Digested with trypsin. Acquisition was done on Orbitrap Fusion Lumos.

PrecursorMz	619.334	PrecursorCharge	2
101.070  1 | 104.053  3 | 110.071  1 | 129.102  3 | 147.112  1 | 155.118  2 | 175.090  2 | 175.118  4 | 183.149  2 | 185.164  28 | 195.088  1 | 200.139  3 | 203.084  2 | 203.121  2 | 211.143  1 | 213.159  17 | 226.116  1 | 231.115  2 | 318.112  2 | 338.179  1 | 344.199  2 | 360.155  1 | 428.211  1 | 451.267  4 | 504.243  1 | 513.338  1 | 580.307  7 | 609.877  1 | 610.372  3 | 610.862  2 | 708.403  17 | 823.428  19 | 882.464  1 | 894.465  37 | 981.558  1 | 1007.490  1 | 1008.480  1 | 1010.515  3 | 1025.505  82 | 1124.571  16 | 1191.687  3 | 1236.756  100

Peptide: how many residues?
10 residues long.

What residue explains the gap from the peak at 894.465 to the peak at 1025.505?
The gap comes to 131.040. The residue that fits is methionine (M), residue mass 131.040.

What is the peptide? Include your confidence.
LVMADKELYR
Reliability: near certain

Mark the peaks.
| m/z | ion |
|---|---|
| 104.053 | immonium M |
| 175.090 | internal MA-CO |
| 175.118 | y1 |
| 185.164 | a2 |
| 203.084 | internal MA |
| 203.121 | internal VM-CO |
| 213.159 | b2 |
| 231.115 | internal VM |
| 318.112 | internal MAD |
| 338.179 | y2 |
| 344.199 | b3 |
| 451.267 | y3 |
| 580.307 | y4 |
| 708.403 | y5 |
| 823.428 | y6 |
| 882.464 | b8-H2O |
| 894.465 | y7 |
| 1007.490 | y8-H2O |
| 1008.480 | y8-NH3 |
| 1025.505 | y8 |
| 1124.571 | y9 |

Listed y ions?
y1, y2, y3, y4, y5, y6, y7, y8 and y9.

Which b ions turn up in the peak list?
b2 and b3.

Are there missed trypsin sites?
The number of missed sites is 1: after K6.

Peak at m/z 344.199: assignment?
Peak m/z 344.199 -> b3: the first 3 residues (LVM), charge 1+.